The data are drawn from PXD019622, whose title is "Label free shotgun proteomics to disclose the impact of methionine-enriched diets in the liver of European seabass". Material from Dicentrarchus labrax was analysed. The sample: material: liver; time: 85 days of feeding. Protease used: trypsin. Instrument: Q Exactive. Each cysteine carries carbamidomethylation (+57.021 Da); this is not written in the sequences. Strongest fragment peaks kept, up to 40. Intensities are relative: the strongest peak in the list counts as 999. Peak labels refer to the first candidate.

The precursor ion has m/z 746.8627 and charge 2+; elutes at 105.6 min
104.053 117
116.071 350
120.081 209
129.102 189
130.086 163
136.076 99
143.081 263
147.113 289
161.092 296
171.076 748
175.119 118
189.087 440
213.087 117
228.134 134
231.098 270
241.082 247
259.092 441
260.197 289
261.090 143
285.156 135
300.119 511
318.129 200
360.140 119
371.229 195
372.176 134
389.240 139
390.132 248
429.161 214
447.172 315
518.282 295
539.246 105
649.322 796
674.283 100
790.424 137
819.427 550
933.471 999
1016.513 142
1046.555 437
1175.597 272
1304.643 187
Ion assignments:
933.471 y_8
649.322 y_5
171.076 b_2-H2O
819.427 y_7
300.119 b_3-H2O
259.092 internal EE
189.087 b_2
1046.555 y_9
447.172 b_4
161.092 a_2
518.282 y_4
147.113 y_1
260.197 y_2
1175.597 y_10
231.098 internal TE
390.132 internal MEE
241.082 internal EE-H2O
429.161 b_4-H2O
318.129 b_3
371.229 y_3-H2O
129.102 y_1-H2O
1304.643 y_11
130.086 y_1-NH3
261.090 internal ME
389.240 y_3
285.156 internal NAV
228.134 internal LN
372.176 internal EEL
360.140 internal TEE
104.053 M immonium
213.087 internal TE-H2O
Rank 1: STEELNAVMEELK
Confidence in the match: very high, 99%
PTMs: none
Theoretical neutral mass: 1491.7127 Da
Intensity explained: 86%
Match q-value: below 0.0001
Organism: Dicentrarchus labrax
Neutral mass: 1491.711 Da
Residues whose order the peaks leave open: S1-T2, A7-V8